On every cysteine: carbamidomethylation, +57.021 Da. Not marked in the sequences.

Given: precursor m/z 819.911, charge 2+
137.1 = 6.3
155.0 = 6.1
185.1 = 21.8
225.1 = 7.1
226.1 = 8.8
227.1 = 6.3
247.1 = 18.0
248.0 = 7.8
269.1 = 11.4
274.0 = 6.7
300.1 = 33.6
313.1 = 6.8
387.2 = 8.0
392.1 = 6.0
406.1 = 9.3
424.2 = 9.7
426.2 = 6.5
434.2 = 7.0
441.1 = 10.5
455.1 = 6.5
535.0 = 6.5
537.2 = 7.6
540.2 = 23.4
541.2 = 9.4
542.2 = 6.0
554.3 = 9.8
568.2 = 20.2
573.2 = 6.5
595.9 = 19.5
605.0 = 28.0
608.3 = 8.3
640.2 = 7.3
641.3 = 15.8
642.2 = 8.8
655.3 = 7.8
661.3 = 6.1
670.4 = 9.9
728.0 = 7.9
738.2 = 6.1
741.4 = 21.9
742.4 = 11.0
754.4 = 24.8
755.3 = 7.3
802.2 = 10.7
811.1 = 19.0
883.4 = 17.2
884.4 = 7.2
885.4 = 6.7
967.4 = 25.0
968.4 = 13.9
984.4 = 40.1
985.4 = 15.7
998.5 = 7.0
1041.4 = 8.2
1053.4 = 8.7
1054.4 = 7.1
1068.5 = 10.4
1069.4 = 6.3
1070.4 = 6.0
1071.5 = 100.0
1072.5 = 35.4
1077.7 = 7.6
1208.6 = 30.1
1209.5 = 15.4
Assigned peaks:
185.1  y(1)+ or b(2)+
300.1  b(3)+
313.1  y(2)+
424.2  y(3)-NH3+
441.1  y(3)+
537.2  y(4)-NH3+
540.2  a(5)+
554.3  y(4)+
568.2  b(5)+
595.9  y(10)-H2O++
605.0  y(10)++
641.3  y(5)+
642.2  y(5)+ iso1
655.3  b(6)+
661.3  y(11)-H2O++
670.4  y(11)++
738.2  b(7)-H2O+
754.4  y(6)+
755.3  y(6)+ iso1
811.1  parent-H2O++
883.4  y(7)+
884.4  y(7)+ iso1
967.4  y(8)-NH3+
968.4  y(8)-NH3+ iso1
984.4  y(8)+
985.4  y(8)+ iso1
998.5  b(9)+
1053.4  y(9)-H2O+
1071.5  y(9)+
1072.5  y(9)+ iso1
1208.6  y(10)+
1209.5  y(10)+ iso1
Rank 1: LADMHSTEISLQQR[Label:13C(6)15N(4)]
Match probability: 0.99
Competing matches: none in contention
Backbone bonds with an ion: 10 of 13
From protein: Nuclear pore complex protein Nup155 (NUP155, O75694)
Location: 1101-1114
Organism: Homo sapiens
Measured neutral mass: 1637.807 Da

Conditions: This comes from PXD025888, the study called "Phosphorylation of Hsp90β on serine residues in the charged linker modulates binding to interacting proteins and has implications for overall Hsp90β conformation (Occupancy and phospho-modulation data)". The biological source of the sample is Homo sapiens. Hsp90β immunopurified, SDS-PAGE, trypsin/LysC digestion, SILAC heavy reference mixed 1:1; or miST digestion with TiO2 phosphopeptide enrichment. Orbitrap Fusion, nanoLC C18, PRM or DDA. Tandem mass spectra were obtained on Orbitrap Fusion. Fragment m/z values are accurate only to about 0.5.